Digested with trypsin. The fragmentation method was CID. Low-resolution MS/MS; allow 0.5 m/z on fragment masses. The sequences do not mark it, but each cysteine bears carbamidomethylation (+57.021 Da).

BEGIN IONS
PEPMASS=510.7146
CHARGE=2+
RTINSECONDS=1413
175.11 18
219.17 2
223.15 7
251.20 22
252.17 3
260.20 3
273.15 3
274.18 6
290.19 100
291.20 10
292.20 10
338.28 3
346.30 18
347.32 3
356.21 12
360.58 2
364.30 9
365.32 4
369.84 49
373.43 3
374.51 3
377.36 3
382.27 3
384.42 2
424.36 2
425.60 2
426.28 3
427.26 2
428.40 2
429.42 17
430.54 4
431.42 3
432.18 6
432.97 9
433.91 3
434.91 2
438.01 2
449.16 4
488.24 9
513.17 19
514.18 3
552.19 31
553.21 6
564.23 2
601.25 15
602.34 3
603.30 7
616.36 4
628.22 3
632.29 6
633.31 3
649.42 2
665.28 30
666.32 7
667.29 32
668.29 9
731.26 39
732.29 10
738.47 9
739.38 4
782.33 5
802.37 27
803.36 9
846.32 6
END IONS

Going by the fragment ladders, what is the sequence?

The precursor at m/z 510.7146 with charge 2+ has a neutral mass of 1019.415 Da.

The y series goes from the C-terminus, and its starting value is water plus a proton (19.018):
y1 175.11: +156.09 = R
y2 290.19: +115.08 = D
y4 552.19: +262.00 = a gap that could be D + F, or D + M(+15.99), or M + M, or V + Y
y5 665.28: +113.09 = L/I
y6 802.37: +137.09 = H
From the last y ion up to MH+: 218.05 = a gap that could be A + F, or A + M(+15.99), or M + S

b ions, from the N-terminus, starting at a proton (1.007):
b2 219.17: +218.16 = a gap that could be A + F, or A + M(+15.99), or M + S
b3 356.21: +137.04 = H
b5 616.36: +260.15 = a gap that could be E + M, or F + L/I, or L/I + M(+15.99), or P + Y
b6 731.26: +114.90 = D
b7 846.32: +115.06 = D
The gap from the last b ion to the whole peptide (MH+, less water) is 156.09, which corresponds to R

Joining the ladders at b 616.36 and y 552.19: 147.12 = perhaps F, or M(+15.99)

Combined: [218.16]HL[147.12]DDR. These steps give only the mass of each gap. L is written for L/I.

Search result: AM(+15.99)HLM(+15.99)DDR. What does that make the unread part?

Gap 218.16 -> AM(+15.99) (218.073)
Gap 147.12 -> M(+15.99) (147.035)
Total: 1019.416 Da calculated, 1019.415 Da from the precursor.

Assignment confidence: near certain, 99%
Ion assignments:
175.11: y1
219.17: b2
273.15: y2-NH3
290.19: y2
356.21: b3
552.19: y4
553.21: y4 13C
616.36: b5
665.28: y5
666.32: y5 13C
731.26: b6
732.29: b6 13C
802.37: y6
803.36: y6 13C
846.32: b7